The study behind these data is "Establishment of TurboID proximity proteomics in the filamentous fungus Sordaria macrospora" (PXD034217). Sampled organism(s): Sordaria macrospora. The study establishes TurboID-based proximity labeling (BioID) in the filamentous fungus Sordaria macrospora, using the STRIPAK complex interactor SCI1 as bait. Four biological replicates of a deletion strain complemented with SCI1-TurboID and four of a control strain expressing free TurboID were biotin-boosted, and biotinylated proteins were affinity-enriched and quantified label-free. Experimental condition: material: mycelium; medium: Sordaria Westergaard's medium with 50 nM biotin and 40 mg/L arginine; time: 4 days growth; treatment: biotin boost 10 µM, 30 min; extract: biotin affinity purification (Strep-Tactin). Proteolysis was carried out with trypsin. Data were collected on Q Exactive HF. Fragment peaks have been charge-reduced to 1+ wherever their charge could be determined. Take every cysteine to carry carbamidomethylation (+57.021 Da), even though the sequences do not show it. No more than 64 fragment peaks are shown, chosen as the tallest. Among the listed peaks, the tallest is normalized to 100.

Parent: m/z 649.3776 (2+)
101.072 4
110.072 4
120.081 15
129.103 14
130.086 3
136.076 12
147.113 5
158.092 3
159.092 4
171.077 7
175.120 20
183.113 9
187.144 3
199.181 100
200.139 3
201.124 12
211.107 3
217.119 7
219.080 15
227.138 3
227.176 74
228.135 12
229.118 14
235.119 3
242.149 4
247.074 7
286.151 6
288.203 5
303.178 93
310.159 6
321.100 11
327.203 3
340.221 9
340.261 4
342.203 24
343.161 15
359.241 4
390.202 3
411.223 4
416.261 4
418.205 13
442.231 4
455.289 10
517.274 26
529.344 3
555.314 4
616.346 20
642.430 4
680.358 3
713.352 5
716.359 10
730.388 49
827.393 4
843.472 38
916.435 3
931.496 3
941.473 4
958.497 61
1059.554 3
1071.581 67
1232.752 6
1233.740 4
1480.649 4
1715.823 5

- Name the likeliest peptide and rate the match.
    LLLDLNVVDQR (99%)

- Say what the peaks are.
  101.072 = imm. Q | 158.092 = y_1-NH3 | 175.120 = y_1 | 199.181 = a_2 | 200.139 = LN-CO internal | 201.124 = LD-CO internal | 227.176 = b_2 | 228.135 = LN internal | 229.118 = LD internal | 286.151 = y_2-NH3 | 303.178 = y_2 | 327.203 = LNV internal | 340.261 = b_3 | 342.203 = LLD internal | 343.161 = DLN internal | 418.205 = y_3 | 442.231 = DLNV internal | 455.289 = b_4 | 517.274 = y_4 | 616.346 = y_5 | 730.388 = y_6 | 843.472 = y_7 | 941.473 = y_8-NH3 | 958.497 = y_8 | 1071.581 = y_9

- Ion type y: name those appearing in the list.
  y1, y2, y3, y4, y5, y6, y7, y8 and y9.

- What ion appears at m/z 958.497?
  m/z 958.497, ion y_8, the last 8 residues (DLNVVDQR), charge 1+.

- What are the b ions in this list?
  b2, b3 and b4.